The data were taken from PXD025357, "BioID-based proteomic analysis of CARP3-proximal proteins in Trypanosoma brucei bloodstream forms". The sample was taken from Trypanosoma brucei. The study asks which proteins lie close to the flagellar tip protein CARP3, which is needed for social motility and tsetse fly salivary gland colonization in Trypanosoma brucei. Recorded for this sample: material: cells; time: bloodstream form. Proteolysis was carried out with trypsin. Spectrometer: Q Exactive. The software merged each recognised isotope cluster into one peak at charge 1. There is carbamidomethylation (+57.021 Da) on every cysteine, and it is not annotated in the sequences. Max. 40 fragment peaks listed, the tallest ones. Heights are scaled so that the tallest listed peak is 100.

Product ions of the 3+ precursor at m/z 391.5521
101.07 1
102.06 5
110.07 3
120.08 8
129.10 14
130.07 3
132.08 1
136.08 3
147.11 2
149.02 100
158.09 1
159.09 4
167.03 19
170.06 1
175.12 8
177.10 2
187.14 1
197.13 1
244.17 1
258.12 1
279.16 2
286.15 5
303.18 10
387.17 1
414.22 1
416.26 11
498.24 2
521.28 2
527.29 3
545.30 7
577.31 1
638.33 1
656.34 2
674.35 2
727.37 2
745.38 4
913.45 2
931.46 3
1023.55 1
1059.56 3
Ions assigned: 101.07: imm Q | 102.06: imm E | 158.09: y1-NH3 | 159.09: imm W | 175.12: y1 | 286.15: y2-NH3 | 303.18: y2 | 387.17: internal WAE | 416.26: y3 | 521.28: y8-H2O²⁺ | 527.29: y4-H2O | 545.30: y4 | 656.34: y5-H2O | 674.35: y5 | 727.37: y6-H2O | 745.38: y6 | 913.45: y7-H2O | 931.46: y7 | 1059.56: y8
Peptide call: LKWAEELQR
ID confidence: 99%
Chemical formula: C53H85N15O15
Calculated mass: 1171.6350 Da
Error: -0.4 ppm
Intensity explained: 31%
Backbone bonds with an ion: 8 of 8
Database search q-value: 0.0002
Observed mass: 1171.634 Da
Residues whose order the peaks leave open: none